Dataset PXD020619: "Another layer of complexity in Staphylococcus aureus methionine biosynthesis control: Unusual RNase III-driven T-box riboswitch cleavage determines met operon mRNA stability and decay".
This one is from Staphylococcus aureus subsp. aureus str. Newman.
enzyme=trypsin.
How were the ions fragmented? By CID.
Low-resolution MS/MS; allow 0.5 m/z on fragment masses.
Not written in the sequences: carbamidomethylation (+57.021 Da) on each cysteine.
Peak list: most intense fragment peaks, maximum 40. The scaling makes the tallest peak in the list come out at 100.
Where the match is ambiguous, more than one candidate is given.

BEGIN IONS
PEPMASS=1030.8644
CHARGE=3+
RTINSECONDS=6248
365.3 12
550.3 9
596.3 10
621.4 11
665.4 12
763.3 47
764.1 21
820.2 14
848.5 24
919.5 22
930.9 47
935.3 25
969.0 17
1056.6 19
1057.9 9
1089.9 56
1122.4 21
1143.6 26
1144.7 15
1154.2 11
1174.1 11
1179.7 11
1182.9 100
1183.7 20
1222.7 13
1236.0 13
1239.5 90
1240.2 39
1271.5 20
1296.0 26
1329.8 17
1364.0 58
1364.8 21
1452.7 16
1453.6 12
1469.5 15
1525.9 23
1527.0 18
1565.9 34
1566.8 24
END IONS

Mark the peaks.
- y3, 365.3
- y5, 550.3
- b6-H2O, 596.3
- y6, 621.4
- y12++, 665.4
- y14++, 763.3
- y15++, 820.2
- y8, 848.5
- y9, 919.5
- y26+++, 930.9
- y17++, 935.3
- y27+++, 969.0
- y10, 1056.6
- y20++, 1089.9
- b21++, 1122.4
- y11, 1143.6
- y11 13C, 1144.7
- y21++, 1154.2
- y22++, 1182.9
- b12, 1222.7
- b23++, 1236.0
- y23++, 1239.5
- b24++, 1271.5
- y24++, 1296.0
- y12, 1329.8
- b26++, 1364.0
- b14, 1452.7
- b14 13C, 1453.6
- y14, 1525.9
- y14 13C, 1527.0
- b15, 1565.9
- b15 13C, 1566.8

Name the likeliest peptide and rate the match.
{"SVDAQIIGEHGDTELPVWSHANIAGQPLK(+8.01)": 0.99}

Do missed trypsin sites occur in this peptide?
The peptide contains none.